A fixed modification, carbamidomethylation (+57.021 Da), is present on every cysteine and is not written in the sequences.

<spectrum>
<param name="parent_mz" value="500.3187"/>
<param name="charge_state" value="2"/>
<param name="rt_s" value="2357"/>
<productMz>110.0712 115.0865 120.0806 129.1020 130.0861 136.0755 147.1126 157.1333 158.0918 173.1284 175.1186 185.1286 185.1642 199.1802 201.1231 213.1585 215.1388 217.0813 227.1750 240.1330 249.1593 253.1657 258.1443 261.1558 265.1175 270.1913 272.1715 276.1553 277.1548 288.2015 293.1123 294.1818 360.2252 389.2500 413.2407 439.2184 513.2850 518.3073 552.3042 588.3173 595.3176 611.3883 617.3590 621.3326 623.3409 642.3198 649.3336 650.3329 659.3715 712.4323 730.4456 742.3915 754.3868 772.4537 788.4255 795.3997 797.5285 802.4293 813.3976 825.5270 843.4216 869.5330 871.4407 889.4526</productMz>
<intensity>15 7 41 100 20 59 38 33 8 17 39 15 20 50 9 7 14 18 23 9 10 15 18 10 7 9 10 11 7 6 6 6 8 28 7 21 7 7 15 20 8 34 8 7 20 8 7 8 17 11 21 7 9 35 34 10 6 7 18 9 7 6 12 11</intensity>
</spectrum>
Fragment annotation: 158.0918 [y1-NH3], 175.1186 [y1], 253.1657 [b2-NH3], 270.1913 [b2], 288.2015 [y2], 389.2500 [y3], 611.3883 [b5], 617.3590 [y5], 712.4323 [b6], 730.4456 [y6], 825.5270 [b7]
Proposed sequence: LRLIDTLR 95%
Elemental formula: C44H82N14O12
Theoretical neutral mass: 998.6237 Da
Explained intensity: 17%
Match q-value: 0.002
Neutral mass: 998.623 Da
Order not shown by the fragments: L1-R2, I4-D5

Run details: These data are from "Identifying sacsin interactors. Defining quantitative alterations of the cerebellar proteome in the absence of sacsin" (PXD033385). Organisms in this study: Homo sapiens and Mus musculus. The sample: strain: C57BL/6; material: cerebellum; genotype: wild type; extract: whole tissue lysate (8 M urea); method: Orbitrap Exploris 480. For digestion, trypsin was used. Fragmentation | HCD.